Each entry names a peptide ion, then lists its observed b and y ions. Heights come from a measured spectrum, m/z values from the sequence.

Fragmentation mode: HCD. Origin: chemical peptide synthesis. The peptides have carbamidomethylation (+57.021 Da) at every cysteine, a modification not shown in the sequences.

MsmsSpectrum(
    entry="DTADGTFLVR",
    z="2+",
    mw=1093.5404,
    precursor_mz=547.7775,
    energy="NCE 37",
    peakList=[
    (175.119,75,"y1"),
    (217.082,30,"b2"),
    (274.187,10,"y2"),
    (387.271,13,"y3"),
    (534.340,24,"y4"),
    (635.388,14,"y5"),
    (692.409,88,"y6"),
    (807.436,100,"y7"),
    (878.473,93,"y8")
]
)

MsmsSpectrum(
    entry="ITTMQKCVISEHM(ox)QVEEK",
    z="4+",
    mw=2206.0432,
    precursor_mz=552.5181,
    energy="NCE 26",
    peakList=[
    (147.113,4,"y1"),
    (203.103,1,"y3²⁺"),
    (215.139,36,"b2"),
    (276.155,7,"y2"),
    (405.198,1,"y3"),
    (415.864,1,"y10³⁺"),
    (432.209,3,"b7²⁺"),
    (458.713,1,"y7²⁺"),
    (538.286,1,"b9²⁺"),
    (544.929,2,"y13³⁺"),
    (566.751,11,"y9²⁺"),
    (587.615,3,"y14³⁺"),
    (623.293,17,"y10²⁺"),
    (631.295,18,"y15³⁺"),
    (644.639,1,"b16³⁺"),
    (664.978,100,"y16³⁺"),
    (672.827,4,"y11²⁺"),
    (687.653,1,"b17³⁺"),
    (698.660,87,"y17³⁺"),
    (714.852,2,"b12²⁺"),
    (752.842,6,"y12²⁺"),
    (779.360,4,"y6"),
    (816.890,4,"y13²⁺"),
    (863.411,3,"b7"),
    (880.919,4,"y14²⁺"),
    (946.439,1,"y15²⁺"),
    (962.480,1,"b8")
]
)

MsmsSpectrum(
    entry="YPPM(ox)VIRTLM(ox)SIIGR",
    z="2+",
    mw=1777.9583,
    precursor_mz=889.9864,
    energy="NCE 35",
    peakList=[
    (175.119,100,"y1"),
    (232.140,11,"y2"),
    (261.123,55,"b2"),
    (345.224,15,"y3"),
    (458.309,13,"y4"),
    (545.341,24,"y5"),
    (588.350,6,"y10²⁺"),
    (637.884,17,"y11²⁺"),
    (692.376,7,"y6"),
    (805.460,24,"y7"),
    (808.455,13,"y14²⁺"),
    (906.508,11,"y8")
]
)

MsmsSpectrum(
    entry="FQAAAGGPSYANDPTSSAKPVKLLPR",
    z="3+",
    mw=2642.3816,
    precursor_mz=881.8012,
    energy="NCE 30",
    peakList=[
    (175.119,11,"y1"),
    (272.172,14,"y2"),
    (276.134,100,"b2"),
    (347.171,80,"b3"),
    (418.208,23,"b4"),
    (697.430,43,"y13²⁺"),
    (811.965,16,"y15²⁺"),
    (822.556,63,"y7"),
    (847.483,29,"y16²⁺"),
    (929.015,15,"y17²⁺"),
    (1021.057,69,"y19²⁺"),
    (1049.568,40,"y20²⁺"),
    (1078.079,92,"y21²⁺"),
    (1113.598,49,"y22²⁺"),
    (1149.116,55,"y23²⁺"),
    (1184.635,57,"y24²⁺"),
    (1393.853,68,"y13")
]
)

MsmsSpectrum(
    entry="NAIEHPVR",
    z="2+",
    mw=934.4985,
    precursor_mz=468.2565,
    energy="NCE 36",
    peakList=[
    (175.119,34,"y1"),
    (186.087,58,"b2"),
    (254.653,25,"y4²⁺"),
    (274.187,5,"y2"),
    (299.171,21,"b3"),
    (319.174,5,"y5²⁺"),
    (371.240,100,"y3"),
    (375.716,6,"y6²⁺"),
    (381.201,4,"b7²⁺"),
    (411.235,5,"y7²⁺"),
    (428.214,1,"b4"),
    (508.299,96,"y4"),
    (565.273,1,"b5"),
    (637.342,79,"y5"),
    (662.326,1,"b6"),
    (750.426,45,"y6"),
    (821.463,7,"y7")
]
)

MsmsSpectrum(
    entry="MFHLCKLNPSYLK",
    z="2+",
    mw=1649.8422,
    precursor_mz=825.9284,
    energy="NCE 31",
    peakList=[
    (147.113,15,"y1"),
    (260.197,23,"y2"),
    (279.116,3,"b2"),
    (416.175,100,"b3"),
    (423.260,14,"y3"),
    (510.292,5,"y4"),
    (522.760,3,"b8²⁺"),
    (529.259,24,"b4"),
    (571.286,2,"b9²⁺"),
    (607.345,46,"y5"),
    (614.802,10,"b10²⁺"),
    (618.344,5,"y10²⁺"),
    (686.874,98,"y11²⁺"),
    (689.290,14,"b5"),
    (696.334,26,"b11²⁺"),
    (721.388,19,"y6"),
    (752.876,15,"b12²⁺"),
    (760.408,15,"y12²⁺"),
    (817.385,20,"b6"),
    (834.472,19,"y7"),
    (930.469,14,"b7"),
    (962.567,17,"y8"),
    (1044.512,30,"b8"),
    (1122.598,59,"y9"),
    (1141.565,2,"b9"),
    (1228.597,6,"b10"),
    (1235.682,43,"y10"),
    (1372.741,9,"y11"),
    (1391.660,10,"b11"),
    (1504.744,4,"b12")
]
)